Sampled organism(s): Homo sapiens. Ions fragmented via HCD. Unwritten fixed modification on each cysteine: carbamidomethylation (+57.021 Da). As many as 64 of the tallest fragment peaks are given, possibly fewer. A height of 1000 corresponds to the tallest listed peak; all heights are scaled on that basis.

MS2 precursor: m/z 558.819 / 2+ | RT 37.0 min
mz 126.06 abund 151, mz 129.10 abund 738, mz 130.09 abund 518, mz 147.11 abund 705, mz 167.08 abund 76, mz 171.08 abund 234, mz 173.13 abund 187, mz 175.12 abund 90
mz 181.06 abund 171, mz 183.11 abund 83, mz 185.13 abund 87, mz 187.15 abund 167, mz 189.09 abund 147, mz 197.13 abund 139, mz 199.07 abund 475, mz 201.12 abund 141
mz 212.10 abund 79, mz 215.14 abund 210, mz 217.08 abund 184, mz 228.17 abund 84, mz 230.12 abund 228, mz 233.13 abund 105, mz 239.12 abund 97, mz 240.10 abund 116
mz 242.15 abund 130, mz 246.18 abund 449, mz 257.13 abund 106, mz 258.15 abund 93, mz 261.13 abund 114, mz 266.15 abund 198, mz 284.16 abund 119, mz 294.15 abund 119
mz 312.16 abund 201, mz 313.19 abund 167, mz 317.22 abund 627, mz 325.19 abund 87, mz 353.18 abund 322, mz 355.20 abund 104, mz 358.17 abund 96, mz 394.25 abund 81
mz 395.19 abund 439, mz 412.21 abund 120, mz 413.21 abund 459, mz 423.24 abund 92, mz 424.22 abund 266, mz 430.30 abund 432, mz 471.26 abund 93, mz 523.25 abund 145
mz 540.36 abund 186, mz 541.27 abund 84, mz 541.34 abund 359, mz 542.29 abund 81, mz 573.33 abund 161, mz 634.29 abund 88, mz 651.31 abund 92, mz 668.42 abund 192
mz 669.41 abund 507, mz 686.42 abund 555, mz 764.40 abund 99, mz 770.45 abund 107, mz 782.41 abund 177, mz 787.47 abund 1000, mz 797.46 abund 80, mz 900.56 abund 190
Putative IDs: {"ESLTQQLAVK": "99%"}
PTMs: none | Chemical formula: C48H85N13O17 | Calculated monoisotopic mass: 1115.6186 Da | Intensity explained: 65% | Species: Homo sapiens | Observed mass: 1115.623 Da | Residues whose order the peaks leave open: E1-S2
Annotation: 147.11 y1 | 246.18 y2 | 317.22 y3 | 430.30 y4 | 686.42 y6 | 787.47 y7 | 900.56 y8 | 217.08 b2 | 129.10 y1-H2O | 130.09 y1-NH3 | 228.17 y2-H2O | 541.34 y5-NH3 | 770.45 y7-NH3 | 199.07 b2-H2O | 312.16 b3-H2O | 413.21 b4-H2O | 782.41 b7-H2O | 189.09 a2 | 173.13 internal SL-CO | 183.11 internal SL-H2O | 185.13 internal LA | 187.15 internal LT-CO | 197.13 internal LT-H2O | 201.12 internal SL | 212.10 internal TQ-H2O | 215.14 internal LT | 230.12 internal TQ | 242.15 internal QL | 257.13 internal QQ | 313.19 internal QLA | 358.17 internal TQQ | 471.26 internal LTQQ